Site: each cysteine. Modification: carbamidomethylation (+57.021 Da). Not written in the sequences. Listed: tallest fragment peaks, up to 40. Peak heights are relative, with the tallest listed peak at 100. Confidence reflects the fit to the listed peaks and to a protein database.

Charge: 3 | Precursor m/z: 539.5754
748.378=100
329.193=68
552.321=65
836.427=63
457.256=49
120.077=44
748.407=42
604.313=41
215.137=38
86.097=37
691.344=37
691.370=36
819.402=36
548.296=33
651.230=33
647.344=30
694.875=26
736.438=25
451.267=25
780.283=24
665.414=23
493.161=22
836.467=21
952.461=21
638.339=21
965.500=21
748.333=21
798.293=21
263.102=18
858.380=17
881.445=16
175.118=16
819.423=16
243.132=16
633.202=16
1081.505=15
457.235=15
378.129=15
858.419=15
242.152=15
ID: GTDDFDFAGSFQGPR (strong, 90%)
Mods: none; Elemental formula: C71H97N19O25; Calculated mass: 1615.6903 Da; Error: +8.7 ppm; Matched intensity: 37%; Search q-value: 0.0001; Protein match: CCAAT/enhancer-binding protein zeta (CEBPZ, Q03701); Species: Homo sapiens; Observed mass: 1615.704 Da; Order taken from the database: G1-F5, G13-P14
Peak identities:
748.378=100 (y7)
329.193=68 (y3)
552.321=65 (?)
836.427=63 (?)
457.256=49 (y4)
120.077=44 (?)
748.407=42 (?)
604.313=41 (y5)
215.137=38 (?)
86.097=37 (?)
691.344=37 (y6)
691.370=36 (?)
819.402=36 (y8)
548.296=33 (?)
651.230=33 (b6)
647.344=30 (?)
694.875=26 (?)
736.438=25 (?)
451.267=25 (?)
780.283=24 (b7-H2O)
665.414=23 (?)
493.161=22 (?)
836.467=21 (?)
952.461=21 (?)
638.339=21 (?)
965.500=21 (?)
748.333=21 (?)
798.293=21 (b7)
263.102=18 (?)
858.380=17 (?)
881.445=16 (?)
175.118=16 (y1)
819.423=16 (?)
243.132=16 (?)
633.202=16 (?)
1081.505=15 (y10)
457.235=15 (?)
378.129=15 (DDF internal)
858.419=15 (?)
242.152=15 (?)

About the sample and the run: The sample was obtained from Homo sapiens. Conditions of this sample: material: induced pluripotent stem cells; strain: 32R1-P32. Proteolysis was carried out with trypsin. Acquisition was done on TripleTOF 5600.